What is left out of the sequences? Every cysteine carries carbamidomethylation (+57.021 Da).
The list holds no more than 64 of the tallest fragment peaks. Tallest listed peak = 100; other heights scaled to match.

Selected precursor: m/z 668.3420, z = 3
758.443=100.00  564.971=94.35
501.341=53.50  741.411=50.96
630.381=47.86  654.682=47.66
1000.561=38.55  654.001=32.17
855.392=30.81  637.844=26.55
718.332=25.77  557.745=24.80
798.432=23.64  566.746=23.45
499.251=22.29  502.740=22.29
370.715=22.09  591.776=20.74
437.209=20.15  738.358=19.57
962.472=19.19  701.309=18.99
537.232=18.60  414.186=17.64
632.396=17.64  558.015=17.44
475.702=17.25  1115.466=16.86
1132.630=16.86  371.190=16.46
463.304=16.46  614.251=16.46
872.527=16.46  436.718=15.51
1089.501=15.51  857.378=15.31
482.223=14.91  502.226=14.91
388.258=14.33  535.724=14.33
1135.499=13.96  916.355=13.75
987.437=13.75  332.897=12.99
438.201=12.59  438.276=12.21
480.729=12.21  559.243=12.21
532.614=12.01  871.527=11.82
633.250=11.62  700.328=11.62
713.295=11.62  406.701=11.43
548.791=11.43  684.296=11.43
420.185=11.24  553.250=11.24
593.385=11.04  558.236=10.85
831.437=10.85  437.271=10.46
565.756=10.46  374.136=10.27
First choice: AQKDEEK(+43.01)MEIQEIQLK - fairly confident, 85%
PTMs: carbamylation on K7; Chemical formula: C84H143N23O31S; Precursor error: +0.0 ppm; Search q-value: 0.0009; Measured neutral mass: 2002.004 Da; Order not fixed by the main ion series: A1-E6, Q14-K16
Annotated peaks: y6-H2O(2+) at 370.715, int EIQ at 371.190, y3 at 388.258, b7(2+) at 436.718, int QEIQ at 499.251, y4 at 501.341, b8(2+) at 502.226, b9-H2O(2+) at 557.745, b9-NH3(2+) at 558.236, b9(2+) at 566.746, y5 at 630.381, b6-NH3 at 684.296, b6 at 701.309, y6-NH3 at 741.411, y6 at 758.443, b7-NH3 at 855.392, y7 at 871.527, y8 at 1000.561, b9-NH3 at 1115.466

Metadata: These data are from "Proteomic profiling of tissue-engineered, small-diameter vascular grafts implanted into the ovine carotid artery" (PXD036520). The specimen is from Ovis aries. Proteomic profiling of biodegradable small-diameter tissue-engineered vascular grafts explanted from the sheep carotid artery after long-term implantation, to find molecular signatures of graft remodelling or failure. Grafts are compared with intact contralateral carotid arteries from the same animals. Digestion protease: trypsin. Data acquired on timsTOF Pro.